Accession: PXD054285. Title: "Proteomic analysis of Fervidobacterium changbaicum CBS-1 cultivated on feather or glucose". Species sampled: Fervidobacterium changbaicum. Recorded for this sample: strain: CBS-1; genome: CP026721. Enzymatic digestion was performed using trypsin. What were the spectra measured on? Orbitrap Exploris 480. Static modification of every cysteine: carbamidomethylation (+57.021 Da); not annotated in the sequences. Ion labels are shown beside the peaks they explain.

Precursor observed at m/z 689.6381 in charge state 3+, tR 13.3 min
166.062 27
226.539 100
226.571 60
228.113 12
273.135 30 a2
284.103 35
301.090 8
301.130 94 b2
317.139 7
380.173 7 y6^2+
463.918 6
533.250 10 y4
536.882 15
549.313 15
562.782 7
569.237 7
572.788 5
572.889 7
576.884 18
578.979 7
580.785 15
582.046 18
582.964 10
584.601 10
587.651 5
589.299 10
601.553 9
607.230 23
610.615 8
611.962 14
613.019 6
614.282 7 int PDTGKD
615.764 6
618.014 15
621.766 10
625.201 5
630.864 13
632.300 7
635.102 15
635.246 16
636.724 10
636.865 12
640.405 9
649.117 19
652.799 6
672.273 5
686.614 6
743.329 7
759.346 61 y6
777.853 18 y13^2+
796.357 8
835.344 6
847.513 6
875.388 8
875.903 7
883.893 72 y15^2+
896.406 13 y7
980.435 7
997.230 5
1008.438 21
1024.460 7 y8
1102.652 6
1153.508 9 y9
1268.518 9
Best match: YHPDTGKDEQHPETCPR
Match probability: 0.99
Alternatives: nothing close
Calculated monoisotopic mass: 2065.8912 Da; Cleavages seen: 7 of 16; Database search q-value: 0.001; Species: Fervidobacterium changbaicum